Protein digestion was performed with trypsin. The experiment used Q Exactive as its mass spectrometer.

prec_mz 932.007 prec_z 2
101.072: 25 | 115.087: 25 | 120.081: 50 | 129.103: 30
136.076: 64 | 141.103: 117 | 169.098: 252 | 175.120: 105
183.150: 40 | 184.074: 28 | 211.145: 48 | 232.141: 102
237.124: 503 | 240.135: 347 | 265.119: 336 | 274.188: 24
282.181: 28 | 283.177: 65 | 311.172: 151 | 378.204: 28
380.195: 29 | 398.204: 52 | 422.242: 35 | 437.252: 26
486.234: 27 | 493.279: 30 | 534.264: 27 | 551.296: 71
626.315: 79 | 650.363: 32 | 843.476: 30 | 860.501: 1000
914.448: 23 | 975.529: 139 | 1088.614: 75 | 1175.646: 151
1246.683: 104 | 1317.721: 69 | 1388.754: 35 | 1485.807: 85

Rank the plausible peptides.
1) TYLPAAASLDPLVNYVR 0.99

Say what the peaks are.
136.076	imm(Y)
141.103	internal PA-28
169.098	internal PA
175.120	y1
183.150	internal LP-28
211.145	internal LP
237.124	a2
240.135	internal PAA
265.119	b2
274.188	y2
282.181	internal LPA
311.172	internal PAAA
378.204	b3
398.204	internal PAAAS
437.252	y3
534.264	y4-17
551.296	y4
650.363	y5
843.476	y7-17
860.501	y7
975.529	y8
1088.614	y9
1175.646	y10
1246.683	y11
1317.721	y12
1388.754	y13
1485.807	y14

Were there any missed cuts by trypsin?
Zero missed sites.

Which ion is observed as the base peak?
The ion y7 accounts for m/z 860.501: the last 7 residues (PLVNYVR), charge 1+.

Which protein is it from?
Coatomer subunit alpha (NCU10066, Q7S028), residues 965 to 981.